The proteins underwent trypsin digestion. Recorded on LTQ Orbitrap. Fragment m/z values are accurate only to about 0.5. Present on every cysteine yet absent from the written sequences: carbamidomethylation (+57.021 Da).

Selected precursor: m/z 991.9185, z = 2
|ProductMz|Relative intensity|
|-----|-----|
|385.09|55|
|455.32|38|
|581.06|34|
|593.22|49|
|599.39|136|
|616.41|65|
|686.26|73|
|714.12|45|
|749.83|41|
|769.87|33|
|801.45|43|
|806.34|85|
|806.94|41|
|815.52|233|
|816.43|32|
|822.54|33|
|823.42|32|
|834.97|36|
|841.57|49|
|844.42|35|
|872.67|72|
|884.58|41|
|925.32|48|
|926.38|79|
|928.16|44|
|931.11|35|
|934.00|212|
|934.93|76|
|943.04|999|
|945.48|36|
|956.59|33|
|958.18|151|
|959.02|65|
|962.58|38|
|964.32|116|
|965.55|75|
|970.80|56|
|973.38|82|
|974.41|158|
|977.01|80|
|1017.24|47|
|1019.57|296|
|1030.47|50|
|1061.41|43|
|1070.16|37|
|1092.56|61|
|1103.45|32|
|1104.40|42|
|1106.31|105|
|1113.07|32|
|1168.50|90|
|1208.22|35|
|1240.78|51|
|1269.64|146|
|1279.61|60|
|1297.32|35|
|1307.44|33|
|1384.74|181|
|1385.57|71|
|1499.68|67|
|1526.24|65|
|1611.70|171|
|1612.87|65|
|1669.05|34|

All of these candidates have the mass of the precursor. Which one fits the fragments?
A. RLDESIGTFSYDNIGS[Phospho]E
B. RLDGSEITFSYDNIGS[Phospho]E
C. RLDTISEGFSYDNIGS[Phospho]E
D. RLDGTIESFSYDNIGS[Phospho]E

C, sequence RLDTISEGFSYDNIGS[Phospho]E.

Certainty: 0.99
Peak assignments:
714.12,y6
964.32,y8
1168.50,y10
385.09,b3
686.26,b6
815.52,b7
872.67,b8
1019.57,b9
1106.31,b10
1269.64,b11
1611.70,b14
806.34,b14²⁺
616.41,y6-H3PO4
1279.61,y11-H2O
599.39,b5 or y5
1384.74,b12 or y12
943.04,precursor-H3PO4²⁺
816.43,b7 isotope
1612.87,b14 isotope